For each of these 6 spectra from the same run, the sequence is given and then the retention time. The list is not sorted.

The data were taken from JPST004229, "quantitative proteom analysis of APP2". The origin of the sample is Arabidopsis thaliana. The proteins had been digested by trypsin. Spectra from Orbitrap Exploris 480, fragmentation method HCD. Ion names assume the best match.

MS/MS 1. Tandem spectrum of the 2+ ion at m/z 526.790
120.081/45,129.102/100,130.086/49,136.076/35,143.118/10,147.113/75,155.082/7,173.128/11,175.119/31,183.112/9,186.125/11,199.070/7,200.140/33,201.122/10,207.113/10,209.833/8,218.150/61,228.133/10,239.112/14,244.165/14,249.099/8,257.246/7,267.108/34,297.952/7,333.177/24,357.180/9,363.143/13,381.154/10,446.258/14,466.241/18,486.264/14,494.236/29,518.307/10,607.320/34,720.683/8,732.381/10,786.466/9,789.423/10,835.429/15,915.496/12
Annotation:
mz,ion
147.11,y_1 +K
218.15,y_2 +A
333.18,y_3 +D
446.26,y_4 +I
786.47,y_7 +NII
267.11,b_2 +HE
381.15,b_3 +N
494.24,b_4 +I
607.32,b_5 +I
835.43,b_7 +ID
129.10,y_1-H2O
130.09,y_1-NH3
200.14,y_2-H2O
201.12,y_2-NH3
249.10,b_2-H2O
363.14,b_3-H2O
239.11,a_2
466.24,a_4
228.13,internal NI
Best hit: HENIIIDAK
Estimated probability: 99%
Eluted at 22.3 min

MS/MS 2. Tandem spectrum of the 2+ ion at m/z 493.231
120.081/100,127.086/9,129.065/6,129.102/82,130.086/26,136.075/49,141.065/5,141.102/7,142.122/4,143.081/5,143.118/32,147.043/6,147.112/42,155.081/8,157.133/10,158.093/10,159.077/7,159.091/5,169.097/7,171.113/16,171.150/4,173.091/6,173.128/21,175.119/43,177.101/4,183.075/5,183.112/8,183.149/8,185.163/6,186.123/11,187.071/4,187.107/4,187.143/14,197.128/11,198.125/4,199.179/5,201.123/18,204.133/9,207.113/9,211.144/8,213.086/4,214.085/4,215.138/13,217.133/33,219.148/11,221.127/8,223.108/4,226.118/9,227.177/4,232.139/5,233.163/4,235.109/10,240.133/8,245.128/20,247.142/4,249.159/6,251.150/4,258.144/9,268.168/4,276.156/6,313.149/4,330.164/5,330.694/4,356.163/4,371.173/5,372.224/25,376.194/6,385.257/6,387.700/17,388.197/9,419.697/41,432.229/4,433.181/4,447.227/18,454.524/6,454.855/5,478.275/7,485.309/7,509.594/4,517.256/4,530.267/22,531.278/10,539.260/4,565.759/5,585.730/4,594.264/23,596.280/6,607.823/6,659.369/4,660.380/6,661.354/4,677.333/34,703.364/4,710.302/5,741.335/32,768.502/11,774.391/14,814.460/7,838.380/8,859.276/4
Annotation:
mz,ion
175.12,y_1 +R
376.19,y_3 +NS
447.23,y_4 +A
594.26,y_5 +M[Oxidation]
741.34,y_6 +F
371.17,y_6^2
838.38,y_7 +P
419.70,y_7^2
245.13,b_2 +FP
158.09,y_1-NH3
530.27,y_5-CH4SO
677.33,y_6-CH4SO
774.39,y_7-CH4SO
387.70,y_7-CH4SO^2
217.13,a_2
120.08,Imm-F
Best hit: FPFM[Oxidation]ANSR
Estimated probability: 99%
Eluted at 30.9 min

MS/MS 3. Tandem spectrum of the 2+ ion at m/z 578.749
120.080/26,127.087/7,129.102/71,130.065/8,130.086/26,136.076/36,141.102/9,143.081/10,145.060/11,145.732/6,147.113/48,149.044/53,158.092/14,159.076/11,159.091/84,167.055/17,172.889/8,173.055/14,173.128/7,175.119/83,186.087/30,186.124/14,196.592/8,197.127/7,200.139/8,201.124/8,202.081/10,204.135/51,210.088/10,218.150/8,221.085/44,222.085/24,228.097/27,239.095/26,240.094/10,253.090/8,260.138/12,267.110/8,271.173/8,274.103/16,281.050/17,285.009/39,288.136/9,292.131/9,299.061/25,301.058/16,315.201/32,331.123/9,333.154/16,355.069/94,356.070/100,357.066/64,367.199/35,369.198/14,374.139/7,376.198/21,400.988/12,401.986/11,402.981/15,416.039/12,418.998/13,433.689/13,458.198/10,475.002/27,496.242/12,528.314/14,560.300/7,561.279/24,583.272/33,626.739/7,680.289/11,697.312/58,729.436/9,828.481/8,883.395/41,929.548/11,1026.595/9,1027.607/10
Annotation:
mz,ion
147.11,y_1 +K
204.14,y_2 +G
367.20,y_3 +Y
496.24,y_4 +E
583.27,y_5 +S
697.31,y_6 +N
883.40,y_7 +W
173.06,b_2 +DG
274.10,b_3 +T
129.10,y_1-H2O
130.09,y_1-NH3
186.12,y_2-H2O
680.29,y_6-NH3
433.69,y_7-NH3^2
145.06,a_2
331.12,internal NSE
136.08,Imm-Y
159.09,Imm-W
Best hit: DGTWNSEYGK
Estimated probability: 99%
Eluted at 22.5 min

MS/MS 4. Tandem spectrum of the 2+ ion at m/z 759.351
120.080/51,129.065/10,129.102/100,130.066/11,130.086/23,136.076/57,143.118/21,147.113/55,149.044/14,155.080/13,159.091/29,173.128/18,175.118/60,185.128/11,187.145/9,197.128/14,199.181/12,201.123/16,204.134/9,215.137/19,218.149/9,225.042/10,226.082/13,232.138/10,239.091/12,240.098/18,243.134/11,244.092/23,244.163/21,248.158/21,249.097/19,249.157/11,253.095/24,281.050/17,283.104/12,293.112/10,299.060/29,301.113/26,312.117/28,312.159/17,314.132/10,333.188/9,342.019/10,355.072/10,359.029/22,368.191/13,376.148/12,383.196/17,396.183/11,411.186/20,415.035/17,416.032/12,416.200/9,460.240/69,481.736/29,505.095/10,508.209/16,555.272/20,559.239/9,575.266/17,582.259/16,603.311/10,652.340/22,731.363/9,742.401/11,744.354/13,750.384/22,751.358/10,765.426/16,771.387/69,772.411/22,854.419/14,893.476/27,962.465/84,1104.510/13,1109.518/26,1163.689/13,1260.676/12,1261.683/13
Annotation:
mz,ion
147.11,y_1 +K
248.16,y_2 +T
460.24,y_4 +PD
575.27,y_5 +D
771.39,y_7 +PV
1104.51,y_9 +WM[Oxidation]
244.09,b_2 +EN
301.11,b_3 +G
129.10,y_1-H2O
130.09,y_1-NH3
854.42,y_8-CH4SO
226.08,b_2-H2O
283.10,b_3-H2O
396.18,b_4-H2O
314.13,internal PDT
159.09,Imm-W
Best hit: ENGLWM[Oxidation]PVDPDTK
Estimated probability: 99%
Eluted at 40.8 min

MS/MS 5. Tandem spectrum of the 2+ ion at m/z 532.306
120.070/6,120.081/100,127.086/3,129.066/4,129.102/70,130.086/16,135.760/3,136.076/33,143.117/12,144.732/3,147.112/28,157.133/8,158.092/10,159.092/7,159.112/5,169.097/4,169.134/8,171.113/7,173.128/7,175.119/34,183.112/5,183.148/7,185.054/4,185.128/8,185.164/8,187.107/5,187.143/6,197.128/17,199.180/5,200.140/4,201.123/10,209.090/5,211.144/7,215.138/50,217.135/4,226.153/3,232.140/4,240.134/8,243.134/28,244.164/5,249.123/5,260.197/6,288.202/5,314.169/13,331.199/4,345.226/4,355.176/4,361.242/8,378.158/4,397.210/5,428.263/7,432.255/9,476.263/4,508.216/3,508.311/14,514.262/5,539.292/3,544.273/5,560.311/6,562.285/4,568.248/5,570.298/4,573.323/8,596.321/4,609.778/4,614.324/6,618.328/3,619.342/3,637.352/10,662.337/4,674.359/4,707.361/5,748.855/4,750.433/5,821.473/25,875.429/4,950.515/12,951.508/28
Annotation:
mz,ion
147.11,y_1 +K
260.20,y_2 +I
361.24,y_3 +T
508.31,y_4 +F
637.35,y_5 +E
750.43,y_6 +I
821.47,y_7 +A
950.52,y_8 +E
243.13,b_2 +IE
314.17,b_3 +A
129.10,y_1-H2O
130.09,y_1-NH3
619.34,y_5-H2O
215.14,a_2
120.08,Imm-F
Best hit: IEAIEFTIK
Estimated probability: 99%
Eluted at 45.8 min

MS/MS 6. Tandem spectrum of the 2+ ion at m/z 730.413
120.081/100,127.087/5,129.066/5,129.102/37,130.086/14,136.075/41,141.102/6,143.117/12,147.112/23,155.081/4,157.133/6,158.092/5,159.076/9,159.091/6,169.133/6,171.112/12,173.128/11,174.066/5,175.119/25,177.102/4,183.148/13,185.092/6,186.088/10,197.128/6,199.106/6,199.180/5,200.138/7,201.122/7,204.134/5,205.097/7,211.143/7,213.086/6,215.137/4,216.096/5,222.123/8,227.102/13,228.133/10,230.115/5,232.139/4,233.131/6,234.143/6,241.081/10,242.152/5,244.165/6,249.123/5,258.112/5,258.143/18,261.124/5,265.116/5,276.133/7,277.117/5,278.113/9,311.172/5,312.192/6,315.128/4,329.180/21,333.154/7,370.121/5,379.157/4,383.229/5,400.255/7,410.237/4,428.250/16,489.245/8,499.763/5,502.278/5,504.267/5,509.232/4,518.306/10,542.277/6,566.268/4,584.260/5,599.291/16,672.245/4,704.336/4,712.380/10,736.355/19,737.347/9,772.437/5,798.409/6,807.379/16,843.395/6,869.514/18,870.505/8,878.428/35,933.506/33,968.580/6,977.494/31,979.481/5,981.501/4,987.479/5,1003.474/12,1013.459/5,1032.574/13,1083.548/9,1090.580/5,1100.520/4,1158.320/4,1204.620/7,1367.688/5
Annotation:
mz,ion
147.11,y_1 +K
204.13,y_2 +G
933.51,y_9
1032.57,y_10 +V
159.08,b_2 +TG
258.14,b_3 +V
329.18,b_4 +A
428.25,b_5 +V
129.10,y_1-H2O
130.09,y_1-NH3
968.58,y_10-CH4SO
311.17,b_4-H2O
410.24,b_5-H2O
400.26,a_5
Best hit: TGVAVVPITLM[Oxidation]GTGK
Estimated probability: 99%
Further peaks fit a co-eluting peptide: FGQEEETYNIVAAHGYFGR [z=3] - y_1 175.12, b_2 205.10, y_2 232.14, b_3 333.15, y_5 599.29, y_6 736.36, y_8 878.43, y_9 977.49, y_10 1090.58, y_11 1204.62, y_12 1367.69
Eluted at 45.8 min